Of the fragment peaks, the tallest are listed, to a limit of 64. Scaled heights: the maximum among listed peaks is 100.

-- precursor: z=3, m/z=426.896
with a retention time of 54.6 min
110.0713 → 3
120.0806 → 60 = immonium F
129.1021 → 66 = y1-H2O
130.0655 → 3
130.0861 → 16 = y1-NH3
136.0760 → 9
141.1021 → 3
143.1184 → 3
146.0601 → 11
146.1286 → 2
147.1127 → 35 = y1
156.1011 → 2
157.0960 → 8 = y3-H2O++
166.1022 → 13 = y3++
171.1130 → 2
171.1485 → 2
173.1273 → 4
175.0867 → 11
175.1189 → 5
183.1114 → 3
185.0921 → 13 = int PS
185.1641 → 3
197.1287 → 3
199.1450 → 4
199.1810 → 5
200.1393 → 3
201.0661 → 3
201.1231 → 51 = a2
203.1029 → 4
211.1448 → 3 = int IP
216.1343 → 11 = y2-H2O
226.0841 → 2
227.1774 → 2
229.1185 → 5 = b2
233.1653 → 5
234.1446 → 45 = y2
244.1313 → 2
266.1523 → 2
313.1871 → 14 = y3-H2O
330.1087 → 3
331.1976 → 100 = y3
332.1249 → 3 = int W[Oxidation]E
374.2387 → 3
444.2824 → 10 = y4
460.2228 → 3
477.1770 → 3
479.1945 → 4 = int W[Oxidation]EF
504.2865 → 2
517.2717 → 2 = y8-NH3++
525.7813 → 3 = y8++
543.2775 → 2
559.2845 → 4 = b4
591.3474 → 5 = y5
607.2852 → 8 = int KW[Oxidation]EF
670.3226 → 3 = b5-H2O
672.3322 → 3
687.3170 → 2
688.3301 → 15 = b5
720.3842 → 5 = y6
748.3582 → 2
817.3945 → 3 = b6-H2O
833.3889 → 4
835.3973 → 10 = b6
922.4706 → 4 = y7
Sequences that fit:
* DIKW[Oxidation]EFIPSK (90%)
Formula: C61H91N13O17; Theoretical neutral mass: 1277.6656 Da; Bonds covered: 8 of 9; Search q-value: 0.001; Residues whose order the peaks leave open: D1-I2

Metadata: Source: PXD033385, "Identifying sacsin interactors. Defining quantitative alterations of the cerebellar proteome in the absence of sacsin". Species in the dataset: Homo sapiens and Mus musculus. Experimental condition: strain: C57BL/6; material: cerebellum; genotype: wild type; extract: whole tissue lysate (8 M urea); method: Orbitrap Exploris 480. The digestion used trypsin. Fragmentation: HCD.